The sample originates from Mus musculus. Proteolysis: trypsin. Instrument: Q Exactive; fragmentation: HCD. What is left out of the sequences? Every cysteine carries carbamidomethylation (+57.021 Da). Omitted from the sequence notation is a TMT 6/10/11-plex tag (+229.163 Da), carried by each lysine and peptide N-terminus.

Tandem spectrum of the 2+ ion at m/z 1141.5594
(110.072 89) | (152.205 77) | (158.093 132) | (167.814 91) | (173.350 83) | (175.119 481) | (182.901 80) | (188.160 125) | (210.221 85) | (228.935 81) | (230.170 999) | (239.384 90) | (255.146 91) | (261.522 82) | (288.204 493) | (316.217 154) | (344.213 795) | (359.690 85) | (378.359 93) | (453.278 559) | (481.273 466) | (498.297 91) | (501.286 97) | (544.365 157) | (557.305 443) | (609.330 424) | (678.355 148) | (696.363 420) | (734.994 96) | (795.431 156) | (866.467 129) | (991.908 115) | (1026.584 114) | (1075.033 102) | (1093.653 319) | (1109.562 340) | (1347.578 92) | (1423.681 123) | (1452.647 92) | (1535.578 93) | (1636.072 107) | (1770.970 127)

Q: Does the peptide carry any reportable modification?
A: Yes, the peptide has oxidation on M14.

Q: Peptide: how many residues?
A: It has 17 residues.

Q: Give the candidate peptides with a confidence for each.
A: NHQSVAEYNIFEGM(ox)ELR
Confidence in the match: secure

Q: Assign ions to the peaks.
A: imm H = 110.072, y_1-NH3 = 158.093, y_1 = 175.119, intact tag = 230.170, y_2 = 288.204, a_1 = 316.217, b_1 = 344.213, a_2 = 453.278, b_2 = 481.273, y_5-CH4SO = 557.305, b_3 = 609.330, b_4-H2O = 678.355, b_4 = 696.363, b_5 = 795.431, b_6 = 866.467, p-CH4SO(2+) = 1109.562, y_12-CH4SO = 1423.681

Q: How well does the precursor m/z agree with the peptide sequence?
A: The mass error is +1.9 ppm, as the calculated m/z is 1141.5573.

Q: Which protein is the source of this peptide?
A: Dihydropyrimidinase-related protein 3 (Dpysl3, Q62188), residues 424 to 440.

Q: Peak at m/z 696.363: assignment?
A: m/z 696.363 is identified as b_4, representing the first 4 residues (NHQS), charge 1+.